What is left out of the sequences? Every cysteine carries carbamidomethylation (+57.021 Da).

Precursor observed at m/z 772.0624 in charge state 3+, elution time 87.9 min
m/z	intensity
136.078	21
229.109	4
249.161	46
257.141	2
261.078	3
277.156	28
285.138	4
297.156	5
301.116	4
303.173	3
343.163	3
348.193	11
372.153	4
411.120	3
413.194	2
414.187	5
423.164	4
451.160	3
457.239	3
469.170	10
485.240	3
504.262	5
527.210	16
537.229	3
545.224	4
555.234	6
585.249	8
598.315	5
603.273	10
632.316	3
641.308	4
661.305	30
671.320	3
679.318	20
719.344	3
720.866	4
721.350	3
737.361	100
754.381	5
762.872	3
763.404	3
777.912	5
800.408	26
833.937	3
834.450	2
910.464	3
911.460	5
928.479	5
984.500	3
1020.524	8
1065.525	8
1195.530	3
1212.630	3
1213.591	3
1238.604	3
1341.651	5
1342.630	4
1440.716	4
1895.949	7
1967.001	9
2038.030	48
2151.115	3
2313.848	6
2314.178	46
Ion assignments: y4 at 504.262, y5 +Q at 632.316, y7 +PA at 800.408, y8 +Q at 928.479, y9 +H at 1065.525, y11 +EF at 1341.651, y11^2+ at 671.320, y12 +V at 1440.716, y12^2+ at 720.866, y14^2+ +LL at 833.937, y16 +ND at 1895.949, y17 +A at 1967.001, y18 +A at 2038.030, y19 +L at 2151.115, b2 +YL at 277.156, b3 +A at 348.193, y8-18 at 910.464, y8-17 at 911.460, a2 at 249.161, precursor at 2314.178, int(QPA) at 297.156, int(AND) at 301.116, int(NDL) at 343.163, int(AAND) at 372.153, int(FHQ) at 413.194, immonium Y at 136.078
Best hit: YLAANDLLVEFHQPAQEEVK 0.99
Mods: none
Molecular formula: C105H160N26O33
Calculated mass: 2313.1641 Da
Precursor mass error: +0.5 ppm
Explained intensity: 50%
Bond coverage: 12 of 19
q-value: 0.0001
Order taken from the database: N5-D6, E10-F11, P14-A15, E17-K20

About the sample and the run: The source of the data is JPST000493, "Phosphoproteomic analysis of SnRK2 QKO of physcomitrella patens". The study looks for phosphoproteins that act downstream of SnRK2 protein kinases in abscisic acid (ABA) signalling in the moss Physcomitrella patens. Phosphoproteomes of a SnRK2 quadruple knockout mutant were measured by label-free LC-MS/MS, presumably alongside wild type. The sample: organism: Physcomitrella patens. Enzyme: trypsin. Spectra from TripleTOF 5600.